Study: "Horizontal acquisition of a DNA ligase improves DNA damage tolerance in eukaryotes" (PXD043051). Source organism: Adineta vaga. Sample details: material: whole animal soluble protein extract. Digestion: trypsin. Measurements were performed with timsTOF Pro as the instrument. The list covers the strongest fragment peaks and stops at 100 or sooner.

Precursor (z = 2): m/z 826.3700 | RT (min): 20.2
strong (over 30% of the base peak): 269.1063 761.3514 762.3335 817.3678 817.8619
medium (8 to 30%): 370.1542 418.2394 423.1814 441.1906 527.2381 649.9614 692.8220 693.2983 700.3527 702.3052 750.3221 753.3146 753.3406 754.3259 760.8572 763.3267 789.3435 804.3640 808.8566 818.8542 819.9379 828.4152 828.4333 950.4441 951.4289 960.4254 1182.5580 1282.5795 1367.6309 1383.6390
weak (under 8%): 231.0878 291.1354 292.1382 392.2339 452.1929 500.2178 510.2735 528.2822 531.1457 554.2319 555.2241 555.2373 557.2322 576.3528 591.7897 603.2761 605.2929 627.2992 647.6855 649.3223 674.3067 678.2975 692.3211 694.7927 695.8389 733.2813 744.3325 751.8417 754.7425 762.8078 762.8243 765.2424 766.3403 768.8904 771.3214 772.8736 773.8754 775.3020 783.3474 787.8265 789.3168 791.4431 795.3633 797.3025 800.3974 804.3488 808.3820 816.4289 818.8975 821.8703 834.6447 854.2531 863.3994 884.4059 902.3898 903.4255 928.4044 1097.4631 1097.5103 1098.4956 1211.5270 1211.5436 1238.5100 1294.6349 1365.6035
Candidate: MHTANFSIGC(+57.02)DRDK
Probability: 99%
Not ruled out: none found
PTMs: carbamidomethylation on C10 | Elemental formula: C67H106N22O23S2 | Theoretical neutral mass: 1650.7243 Da | Precursor error: +0.7 ppm | Cleavages seen: 11 of 13 | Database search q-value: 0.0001
Ion assignments: y3 = 418.2394, y5 = 693.2983, y6 = 750.3221, y7 = 863.3994, y8 = 950.4441, y9 = 1097.5103, y10 = 1211.5436, y11 = 1282.5795, y12 = 1383.6390, y12(2+) = 692.3211, y13(2+) = 760.8572, b2 = 269.1063, b3 = 370.1542, b4 = 441.1906, b5 = 555.2373, b6 = 702.3052, b7 = 789.3435, b13(2+) = 753.3146, y6-NH3 = 733.2813, y12-H2O = 1365.6035, y13-H2O(2+) = 751.8417, b4-H2O = 423.1814, b7-H2O = 771.3214, b8-H2O = 884.4059, a5 = 527.2381, a6 = 674.3067, p-H2O(2+) = 817.3678, p-NH3(2+) = 817.8619, y12(2+)+i = 692.8220